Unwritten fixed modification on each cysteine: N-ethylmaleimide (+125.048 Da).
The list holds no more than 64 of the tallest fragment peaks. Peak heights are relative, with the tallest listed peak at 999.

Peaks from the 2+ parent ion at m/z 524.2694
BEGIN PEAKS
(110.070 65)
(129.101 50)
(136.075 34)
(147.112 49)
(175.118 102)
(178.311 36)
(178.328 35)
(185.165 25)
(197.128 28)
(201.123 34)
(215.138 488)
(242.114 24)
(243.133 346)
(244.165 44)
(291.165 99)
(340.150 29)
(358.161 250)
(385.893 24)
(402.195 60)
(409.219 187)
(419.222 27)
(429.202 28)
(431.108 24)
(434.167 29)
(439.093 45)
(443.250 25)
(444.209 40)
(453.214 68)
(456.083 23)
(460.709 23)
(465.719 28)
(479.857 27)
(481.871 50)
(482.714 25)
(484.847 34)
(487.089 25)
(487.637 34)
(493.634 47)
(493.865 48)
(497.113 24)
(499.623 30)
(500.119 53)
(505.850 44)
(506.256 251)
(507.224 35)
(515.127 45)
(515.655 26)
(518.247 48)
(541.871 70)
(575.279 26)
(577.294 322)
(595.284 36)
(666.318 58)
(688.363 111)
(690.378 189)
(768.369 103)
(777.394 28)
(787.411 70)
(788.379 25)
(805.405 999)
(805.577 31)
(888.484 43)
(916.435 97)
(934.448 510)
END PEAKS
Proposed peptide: IEDLASQGSK [99%]
Mods: none
Chemical formula: C43H74N12O18
Precursor error: -0.1 ppm
Bond coverage: 8 of 9
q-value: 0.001
Fragment assignments: 805.405 is y8, 934.448 is y9, 215.138 is a2, 243.133 is b2, 577.294 is y6, 506.256 is y5, 358.161 is b3, 690.378 is y7, 291.165 is y3, 916.435 is y9-H2O, 402.195 is y4-NH3, 129.101 is y1-H2O, 147.112 is y1, 340.150 is b3-H2O, 419.222 is y4, 788.379 is y8-NH3

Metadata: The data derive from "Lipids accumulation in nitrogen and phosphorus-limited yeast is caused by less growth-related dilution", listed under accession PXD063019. Species in the dataset: Yarrowia lipolytica and Rhodotorula toruloides. The sample: strain: IFO0880; material: cells; method: label-free data-dependent acquisition, Orbitrap Fusion Lumos. Peptides were produced with trypsin as the protease. Peptide fragmentation: HCD.